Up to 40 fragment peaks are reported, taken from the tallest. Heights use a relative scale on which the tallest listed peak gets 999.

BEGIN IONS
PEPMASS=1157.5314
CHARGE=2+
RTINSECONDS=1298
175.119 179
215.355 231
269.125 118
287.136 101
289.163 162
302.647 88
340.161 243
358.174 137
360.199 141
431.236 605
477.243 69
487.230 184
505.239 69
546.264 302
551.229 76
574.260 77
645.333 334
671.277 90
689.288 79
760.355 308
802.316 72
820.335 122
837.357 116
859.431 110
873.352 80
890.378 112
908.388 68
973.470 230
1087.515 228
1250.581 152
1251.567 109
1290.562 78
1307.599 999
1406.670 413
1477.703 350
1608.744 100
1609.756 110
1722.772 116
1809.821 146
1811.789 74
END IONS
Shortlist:
  AGGTAFSNMAVGYNNVDVDAANR (99%)
PTMs: none | Molecular formula: C96H148N30O35S | Precursor mass error: +1.7 ppm | Intensity explained: 87% | Bonds covered: 18 of 22 | Taxon: Brachypodium distachyon | Order taken from the database: A1-T4, S7-N8
Fragment annotation:
  1307.599 y12
  431.236 y4
  1406.670 y13
  1477.703 y14
  645.333 y6
  760.355 y7
  546.264 y5
  340.161 b5-H2O
  973.470 y9
  1087.515 y10
  487.230 b6-H2O
  175.119 y1
  289.163 y2
  1250.581 y11
  1809.821 y17
  360.199 y3
  358.174 b5
  820.335 b9-NH3
  269.125 b4-H2O
  837.357 b9
  890.378 b10-H2O
  1609.756 y15 13C
  859.431 y8
  287.136 b4
  1608.744 y15
  689.288 b8-NH3
  1290.562 y12-NH3
  574.260 b7-H2O
  505.239 b6
  477.243 a6
  908.388 b10

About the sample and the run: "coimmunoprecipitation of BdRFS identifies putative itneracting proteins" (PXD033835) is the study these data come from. Taxon: Brachypodium distachyon. Experimental condition: material: leaf; health: healthy; extract: co-immunoprecipitation eluate, in-gel trypsin digest. The peptides come from proteins digested with trypsin. The instrument in this experiment was Q Exactive HF; ions were fragmented by HCD.